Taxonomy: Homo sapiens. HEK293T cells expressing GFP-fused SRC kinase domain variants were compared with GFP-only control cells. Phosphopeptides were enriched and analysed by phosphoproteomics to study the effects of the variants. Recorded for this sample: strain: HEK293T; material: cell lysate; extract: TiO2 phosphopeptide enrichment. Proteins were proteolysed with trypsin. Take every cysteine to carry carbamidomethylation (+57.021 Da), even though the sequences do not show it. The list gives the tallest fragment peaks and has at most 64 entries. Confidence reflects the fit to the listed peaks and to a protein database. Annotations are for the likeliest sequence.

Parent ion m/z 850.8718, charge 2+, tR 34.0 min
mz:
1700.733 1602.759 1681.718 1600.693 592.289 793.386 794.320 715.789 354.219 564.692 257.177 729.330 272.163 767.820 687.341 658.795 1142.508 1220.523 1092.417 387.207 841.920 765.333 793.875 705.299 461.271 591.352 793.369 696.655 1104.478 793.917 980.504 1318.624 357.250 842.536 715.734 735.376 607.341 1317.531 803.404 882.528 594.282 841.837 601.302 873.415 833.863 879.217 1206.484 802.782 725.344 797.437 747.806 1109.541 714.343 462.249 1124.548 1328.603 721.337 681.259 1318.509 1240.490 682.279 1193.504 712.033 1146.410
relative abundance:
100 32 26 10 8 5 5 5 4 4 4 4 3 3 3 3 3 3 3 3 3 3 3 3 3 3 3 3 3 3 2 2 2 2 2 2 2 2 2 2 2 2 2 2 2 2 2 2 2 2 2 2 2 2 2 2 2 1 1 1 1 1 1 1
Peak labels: 592.289 (y(4)) | 721.337 (y(5)) | 794.320 (y(13) 2+) | 272.163 (b(3)) | 1240.490 (b(11)) | 1104.478 (y(9)-H3PO4) | 705.299 (b(7)-H2O) | 1092.417 (b(10)-NH3) | 1142.508 (b(11)-H3PO4) | 1328.603 (b(12)-H3PO4) | 1700.733 (parent)
Candidate: LGTLNGS[+79.9663]QEEMWQK, probability 0.85 or LGT[+79.9663]LNGSQEEMWQK, probability 0.05
Formula: C69H110N19O27PS
Calculated mass: 1699.7277 Da
Bond coverage: 5 of 13
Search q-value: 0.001
Organism: Homo sapiens
Order taken from the database: G2-T3, L4-E9, W12-K14